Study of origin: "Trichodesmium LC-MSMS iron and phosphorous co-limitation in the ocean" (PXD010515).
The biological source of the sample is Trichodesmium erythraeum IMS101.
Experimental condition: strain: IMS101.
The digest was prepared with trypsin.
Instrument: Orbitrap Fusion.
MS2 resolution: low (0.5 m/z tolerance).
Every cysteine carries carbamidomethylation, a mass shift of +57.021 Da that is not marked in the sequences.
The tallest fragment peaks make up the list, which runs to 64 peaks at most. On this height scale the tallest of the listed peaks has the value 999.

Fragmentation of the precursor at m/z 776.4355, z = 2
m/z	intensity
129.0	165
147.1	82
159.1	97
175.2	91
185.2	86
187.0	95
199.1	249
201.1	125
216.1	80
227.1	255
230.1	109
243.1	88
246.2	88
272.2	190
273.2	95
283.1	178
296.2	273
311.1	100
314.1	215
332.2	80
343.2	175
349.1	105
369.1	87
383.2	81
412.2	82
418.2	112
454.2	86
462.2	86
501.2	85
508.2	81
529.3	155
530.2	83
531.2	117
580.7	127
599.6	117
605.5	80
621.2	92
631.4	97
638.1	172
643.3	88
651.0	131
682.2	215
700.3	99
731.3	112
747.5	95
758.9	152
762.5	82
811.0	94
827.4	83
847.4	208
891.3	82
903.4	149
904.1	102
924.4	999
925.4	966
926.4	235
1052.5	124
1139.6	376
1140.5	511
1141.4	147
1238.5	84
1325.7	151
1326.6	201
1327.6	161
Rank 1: ILSVSQPGQIWAPR (confidence 0.99)
Modified residues: none
Molecular formula: C71H114N20O19
Monoisotopic mass: 1550.8569 Da
Precursor mass error: -0.3 ppm
Share of listed intensity explained: 33%
From protein: peptidylprolyl isomerase (Tery_1353, Q116A8)
Protein's organism: Trichodesmium erythraeum
Peak identities: [(159.1, "imm. W"), (175.2, "y1"), (199.1, "a2"), (227.1, "b2"), (272.2, "y2"), (296.2, "b3-H2O"), (314.1, "b3"), (343.2, "y3"), (529.3, "y4"), (827.4, "y7"), (924.4, "y8"), (1052.5, "y9"), (1139.6, "y10"), (1325.7, "y12")]